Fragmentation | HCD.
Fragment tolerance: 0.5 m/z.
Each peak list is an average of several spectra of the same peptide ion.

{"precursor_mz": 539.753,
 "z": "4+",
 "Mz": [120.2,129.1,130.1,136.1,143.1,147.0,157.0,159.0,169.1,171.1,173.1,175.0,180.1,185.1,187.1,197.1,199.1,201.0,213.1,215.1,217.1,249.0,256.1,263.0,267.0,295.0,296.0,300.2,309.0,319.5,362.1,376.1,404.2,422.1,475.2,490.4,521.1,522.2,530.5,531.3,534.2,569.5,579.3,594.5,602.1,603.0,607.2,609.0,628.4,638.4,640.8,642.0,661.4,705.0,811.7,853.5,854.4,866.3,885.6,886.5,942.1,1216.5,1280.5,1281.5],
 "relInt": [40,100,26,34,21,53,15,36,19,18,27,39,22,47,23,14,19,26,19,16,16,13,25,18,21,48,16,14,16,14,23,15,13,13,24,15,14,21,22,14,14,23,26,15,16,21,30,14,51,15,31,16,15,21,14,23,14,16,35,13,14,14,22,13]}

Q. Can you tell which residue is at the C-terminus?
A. Lysine, i.e. K.

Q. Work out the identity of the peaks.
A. 147.0 -> y1, 422.1 -> y3, 638.4 -> y5, 1280.5 -> y10, 640.8 -> y10^2, 705.0 -> y11^2, 811.7 -> y13^2, 885.6 -> y14^2, 942.1 -> y15^2, 628.4 -> y15^3, 661.4 -> y16^3, 175.0 -> b2, 534.2 -> b5, 129.1 -> y1-H2O, 404.2 -> y3-H2O, 157.0 -> b2-H2O, 256.1 -> b3-H2O, 159.0 -> imm W, 1281.5 -> y10 isotope

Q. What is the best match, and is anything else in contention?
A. SSVLM[Oxidation]DVKPWDDETDM[Oxidation]KK [85%] / SSVLM[Oxidation]DVKPW[Oxidation]DDETDMKK [15%]
The peaks do not settle the modification site.

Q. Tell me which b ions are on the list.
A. b2 and b5.

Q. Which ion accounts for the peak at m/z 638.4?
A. Ion y5 is the peak at m/z 638.4: the last 5 residues (TDMKK), charge 1+.

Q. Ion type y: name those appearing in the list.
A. y1, y3, y5, y10, y11, y13, y14, y15 and y16.